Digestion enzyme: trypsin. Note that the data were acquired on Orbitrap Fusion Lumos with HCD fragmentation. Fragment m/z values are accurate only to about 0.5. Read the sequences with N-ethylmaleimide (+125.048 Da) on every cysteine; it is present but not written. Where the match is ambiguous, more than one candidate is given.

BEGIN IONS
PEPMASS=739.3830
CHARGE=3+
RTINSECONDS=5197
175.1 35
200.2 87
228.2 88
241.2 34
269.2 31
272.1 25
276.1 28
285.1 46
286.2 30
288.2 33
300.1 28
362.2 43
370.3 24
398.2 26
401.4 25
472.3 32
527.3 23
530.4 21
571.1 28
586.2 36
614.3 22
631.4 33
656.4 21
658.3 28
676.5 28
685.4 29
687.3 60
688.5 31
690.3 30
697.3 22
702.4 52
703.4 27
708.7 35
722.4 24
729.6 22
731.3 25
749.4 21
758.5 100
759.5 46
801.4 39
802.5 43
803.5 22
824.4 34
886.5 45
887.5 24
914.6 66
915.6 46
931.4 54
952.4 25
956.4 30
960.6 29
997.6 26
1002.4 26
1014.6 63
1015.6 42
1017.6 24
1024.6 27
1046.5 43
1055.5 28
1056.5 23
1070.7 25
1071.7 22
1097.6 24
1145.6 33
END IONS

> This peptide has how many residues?
It contains 20 residues.

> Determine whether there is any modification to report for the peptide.
Yes; oxidation on M11.

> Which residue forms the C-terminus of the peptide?
Arginine, i.e. R.

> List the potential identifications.
NLGIESQVDVM[+15.9949]QQATNAILR (0.99)

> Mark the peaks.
{"y1": 175.1, "a2": 200.2, "b2": 228.2, "b3": 285.1, "y2": 288.2, "a4": 370.3, "b4": 398.2, "y3": 401.4, "y4": 472.3, "b5": 527.3, "y5": 586.2, "b6": 614.3, "y6": 687.3, "y7": 758.5, "y7 13C": 759.5, "b8-NH3": 824.4, "y8": 886.5, "y8 13C": 887.5, "b9 or b18-H2O²⁺": 956.4, "y9-NH3": 997.6, "y9": 1014.6, "y9 13C": 1015.6, "b10": 1055.5, "b10 13C": 1056.5}

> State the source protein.
Probable ATP-dependent RNA helicase DDX46 (Ddx46, Q569Z5, Mus musculus), residues 864 to 883.

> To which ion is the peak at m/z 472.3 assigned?
The peak at m/z 472.3 belongs to y4, i.e. the last 4 residues (AILR), charge 1+.

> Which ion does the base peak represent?
mz=758.5; ion=y7; description=the last 7 residues (ATNAILR), charge 1+

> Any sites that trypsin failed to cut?
No.